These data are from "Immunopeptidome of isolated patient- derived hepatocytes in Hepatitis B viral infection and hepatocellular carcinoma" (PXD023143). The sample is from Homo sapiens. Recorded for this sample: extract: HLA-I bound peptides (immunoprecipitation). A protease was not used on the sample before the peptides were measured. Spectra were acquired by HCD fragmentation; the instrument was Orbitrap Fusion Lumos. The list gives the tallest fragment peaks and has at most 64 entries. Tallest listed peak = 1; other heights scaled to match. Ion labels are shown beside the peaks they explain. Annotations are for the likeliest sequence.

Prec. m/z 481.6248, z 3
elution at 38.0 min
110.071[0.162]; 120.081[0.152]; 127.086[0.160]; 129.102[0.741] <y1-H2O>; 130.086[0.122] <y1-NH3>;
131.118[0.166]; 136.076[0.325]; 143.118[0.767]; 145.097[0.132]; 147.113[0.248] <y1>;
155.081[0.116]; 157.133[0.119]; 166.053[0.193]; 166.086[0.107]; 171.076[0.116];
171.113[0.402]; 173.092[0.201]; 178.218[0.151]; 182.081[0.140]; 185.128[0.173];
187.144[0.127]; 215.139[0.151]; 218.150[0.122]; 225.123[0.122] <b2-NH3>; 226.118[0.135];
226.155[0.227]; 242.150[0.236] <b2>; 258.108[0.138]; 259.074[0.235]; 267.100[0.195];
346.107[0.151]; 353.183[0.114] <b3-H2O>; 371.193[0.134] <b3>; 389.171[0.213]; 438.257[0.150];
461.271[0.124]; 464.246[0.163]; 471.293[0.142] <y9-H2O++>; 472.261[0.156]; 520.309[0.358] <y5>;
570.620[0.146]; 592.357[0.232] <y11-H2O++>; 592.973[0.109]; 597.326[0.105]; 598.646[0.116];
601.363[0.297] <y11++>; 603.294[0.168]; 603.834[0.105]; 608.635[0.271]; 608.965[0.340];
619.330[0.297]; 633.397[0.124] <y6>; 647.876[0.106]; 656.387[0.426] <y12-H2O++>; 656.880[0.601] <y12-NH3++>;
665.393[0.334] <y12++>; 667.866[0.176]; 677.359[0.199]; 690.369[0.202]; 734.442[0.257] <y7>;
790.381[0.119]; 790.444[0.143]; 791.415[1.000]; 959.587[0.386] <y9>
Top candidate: IQELPKTISGKTK
Certainty: 99%
Other possibilities: none close
Mods: none; Monoisotopic mass: 1441.8504 Da; Cleavages seen: 8 of 12; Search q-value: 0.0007; Taxon: Homo sapiens; Neutral mass: 1441.853 Da; Residues the ladder does not order: P5-K6, S9-T12